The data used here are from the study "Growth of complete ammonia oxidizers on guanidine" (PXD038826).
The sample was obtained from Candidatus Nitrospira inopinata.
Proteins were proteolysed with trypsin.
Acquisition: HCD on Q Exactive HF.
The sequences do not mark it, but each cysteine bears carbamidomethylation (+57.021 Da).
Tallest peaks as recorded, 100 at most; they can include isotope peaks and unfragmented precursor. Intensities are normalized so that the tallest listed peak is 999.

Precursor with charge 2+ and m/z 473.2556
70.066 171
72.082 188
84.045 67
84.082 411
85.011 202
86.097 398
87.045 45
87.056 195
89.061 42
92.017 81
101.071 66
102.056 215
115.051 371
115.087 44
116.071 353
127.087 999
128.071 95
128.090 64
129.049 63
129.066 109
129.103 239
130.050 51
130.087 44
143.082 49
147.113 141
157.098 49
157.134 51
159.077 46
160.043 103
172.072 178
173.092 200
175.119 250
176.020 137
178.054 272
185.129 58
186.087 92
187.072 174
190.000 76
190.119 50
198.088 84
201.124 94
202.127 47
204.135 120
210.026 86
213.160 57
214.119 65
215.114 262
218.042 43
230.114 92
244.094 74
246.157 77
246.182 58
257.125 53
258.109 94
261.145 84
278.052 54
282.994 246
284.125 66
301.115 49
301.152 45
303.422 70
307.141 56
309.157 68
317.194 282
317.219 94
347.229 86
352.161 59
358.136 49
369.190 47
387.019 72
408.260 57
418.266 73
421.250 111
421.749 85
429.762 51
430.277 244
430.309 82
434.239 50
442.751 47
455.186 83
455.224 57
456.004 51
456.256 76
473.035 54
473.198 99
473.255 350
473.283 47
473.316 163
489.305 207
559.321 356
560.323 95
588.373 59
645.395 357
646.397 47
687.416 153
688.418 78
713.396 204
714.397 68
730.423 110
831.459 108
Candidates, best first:
  [Carbamyl]-AGEGVAATVK	0.85
Modifications: carbamylation on the N-terminus; Molecular formula: C39H68N12O15; Monoisotopic mass: 944.4927 Da; Precursor mass error: +4.2 ppm; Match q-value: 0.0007; Protein match: Haemolysin-type calcium binding-related domain-containing protein (NITINOP_3209, A0A0S4KVM6); Organism: Candidatus Nitrospira; Measured neutral mass: 944.497 Da; Order not fixed by the main ion series: none
Annotation:
  72.082 imm. V
  84.045 imm. E-H2O
  84.082 imm. K-NH3
  87.056 a1
  102.056 imm. E
  115.051 b1
  129.103 y1-H2O
  130.087 y1-NH3
  147.113 y1
  172.072 b2
  246.182 y2
  301.115 b3
  347.229 y3
  358.136 b4
  418.266 y4
  473.255 precursor++
  489.305 y5
  588.373 y6
  645.395 y7
  646.397 y7 isotope
  831.459 y9